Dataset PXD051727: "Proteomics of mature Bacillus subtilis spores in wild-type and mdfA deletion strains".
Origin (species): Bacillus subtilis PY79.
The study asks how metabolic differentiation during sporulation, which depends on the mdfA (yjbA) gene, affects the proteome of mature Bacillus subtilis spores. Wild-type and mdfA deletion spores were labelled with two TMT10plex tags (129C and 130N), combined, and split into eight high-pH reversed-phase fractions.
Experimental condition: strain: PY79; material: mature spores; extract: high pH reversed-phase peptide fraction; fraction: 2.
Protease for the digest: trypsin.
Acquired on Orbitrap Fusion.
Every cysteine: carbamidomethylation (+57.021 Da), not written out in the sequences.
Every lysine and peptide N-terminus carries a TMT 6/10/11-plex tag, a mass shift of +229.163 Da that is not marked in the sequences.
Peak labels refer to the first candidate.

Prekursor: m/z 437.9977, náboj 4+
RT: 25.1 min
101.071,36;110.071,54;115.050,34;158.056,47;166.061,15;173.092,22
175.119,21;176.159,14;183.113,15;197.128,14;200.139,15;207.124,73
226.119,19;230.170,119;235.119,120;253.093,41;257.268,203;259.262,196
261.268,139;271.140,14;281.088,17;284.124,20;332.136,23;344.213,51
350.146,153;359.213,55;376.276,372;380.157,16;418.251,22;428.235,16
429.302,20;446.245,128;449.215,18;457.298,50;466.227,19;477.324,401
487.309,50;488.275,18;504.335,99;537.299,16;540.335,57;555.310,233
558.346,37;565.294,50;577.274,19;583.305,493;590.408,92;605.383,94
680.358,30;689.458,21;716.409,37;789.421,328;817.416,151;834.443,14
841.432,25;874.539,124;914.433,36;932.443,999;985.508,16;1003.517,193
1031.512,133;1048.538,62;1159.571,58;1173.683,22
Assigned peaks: 376.276 (y1 +K), 477.324 (y2 +T), 590.408 (y3 +I), 359.213 (b1 +E), 446.245 (b2 +S), 583.305 (b3 +H), 680.358 (b4 +P), 817.416 (b5 +H), 932.443 (b6 +D), 1031.512 (b7 +V), 1159.571 (b8 +Q), 428.235 (b2-H2O), 565.294 (b3-H2O), 914.433 (b6-H2O), 418.251 (a2), 555.310 (a3), 789.421 (a5), 1003.517 (a7), 207.124 (int. HP-CO), 235.119 (int. HP), 253.093 (int. HD), 350.146 (int. PHD), 449.215 (int. PHDV), 577.274 (int. PHDVQ), 101.071 (immonium Q), 110.071 (immonium H), 230.170 (whole tag)
Top hit: ESHPHDVQITK
Reliability: 99%
Elemental formula: C71[13C]8H127N19[15N]2O23
Precursor error: -0.3 ppm
Explained intensity: 72%
Bond coverage: 10 of 10
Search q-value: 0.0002
Protein's organism: Bacillus subtilis
Precursor neutral mass: 1747.962 Da
Stretches of unproven order: none